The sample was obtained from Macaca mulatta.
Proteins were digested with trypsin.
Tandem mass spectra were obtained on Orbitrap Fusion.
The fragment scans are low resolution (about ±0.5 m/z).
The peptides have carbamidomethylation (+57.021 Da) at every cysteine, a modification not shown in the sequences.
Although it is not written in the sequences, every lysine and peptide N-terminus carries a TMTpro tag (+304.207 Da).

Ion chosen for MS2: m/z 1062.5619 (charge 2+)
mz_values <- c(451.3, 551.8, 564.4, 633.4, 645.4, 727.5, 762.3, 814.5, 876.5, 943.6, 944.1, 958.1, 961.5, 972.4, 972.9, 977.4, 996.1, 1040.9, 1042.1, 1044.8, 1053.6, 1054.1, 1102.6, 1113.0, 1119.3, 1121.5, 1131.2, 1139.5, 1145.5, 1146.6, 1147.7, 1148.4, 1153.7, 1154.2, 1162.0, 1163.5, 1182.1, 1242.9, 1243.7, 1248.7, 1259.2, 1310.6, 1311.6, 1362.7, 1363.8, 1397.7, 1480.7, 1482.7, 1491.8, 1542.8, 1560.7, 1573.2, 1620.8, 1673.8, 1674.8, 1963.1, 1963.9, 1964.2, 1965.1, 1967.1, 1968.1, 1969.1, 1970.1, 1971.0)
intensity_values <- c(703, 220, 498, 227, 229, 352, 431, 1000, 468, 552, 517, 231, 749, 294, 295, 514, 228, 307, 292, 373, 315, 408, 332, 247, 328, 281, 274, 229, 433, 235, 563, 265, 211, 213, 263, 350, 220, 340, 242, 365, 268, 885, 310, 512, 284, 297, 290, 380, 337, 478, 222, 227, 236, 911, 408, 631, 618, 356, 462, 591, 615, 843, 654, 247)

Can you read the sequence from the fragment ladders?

The precursor has m/z 1062.5619 and charge 2+, which gives a neutral mass of 2123.109 Da.

y series, read from the C-terminus, starting from water plus a proton (19.018):
y1 451.3: +432.3 = K(+304.21)
y2 564.4: +113.1 = L/I
y3 727.5: +163.1 = Y
y4 814.5: +87.0 = S
y5 961.5: +147.0 = F
y6 1147.7: +186.2 = W
y7 1248.7: +101.0 = T
y8 1362.7: +114.0 = N
y9 1491.8: +129.1 = E
y10 1620.8: +129.0 = E
The whole peptide (MH+) lies 503.3 above the last y ion, matching possibly A + Q, after taking off the terminal +304.21

b series, read from the N-terminus, starting from a proton (1.007):
b ion 633.4: +632.4 = an open gap
b ion 762.3: +128.9 = E
b ion 876.5: +114.2 = N
b ion 977.4: +100.9 = T
b ion 1163.5: +186.1 = W
b ion 1310.6: +147.1 = F
b ion 1397.7: +87.1 = S
b ion 1560.7: +163.0 = Y
b ion 1673.8: +113.1 = L/I
Between the last b ion and the whole peptide (MH+ - H2O): 432.3 = K(+304.21)

These singly charged ions give only part of the sequence: <gap 503.3>EENTWFSYLK. I and L are not distinguished.

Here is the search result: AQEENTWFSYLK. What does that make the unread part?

The gap of 503.3 is [TMTpro]-AQ, calculated 503.303.
The whole peptide comes to 2123.118 Da, against 2123.109 measured.

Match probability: 99%
Annotation: 451.3 y1+, 564.4 y2+, 633.4 b3+, 727.5 y3+, 762.3 b4+, 814.5 y4+, 876.5 b5+, 961.5 y5+, 977.4 b6+, 1053.6 prec-H2O++, 1145.5 b7-H2O+, 1146.6 b7-H2O+ 13C, 1147.7 y6+, 1163.5 b7+, 1248.7 y7+, 1310.6 b8+, 1311.6 b8+ 13C, 1362.7 y8+, 1363.8 y8+ 13C, 1397.7 b9+, 1491.8 y9+, 1560.7 b10+, 1620.8 y10+, 1673.8 b11+, 1674.8 b11+ 13C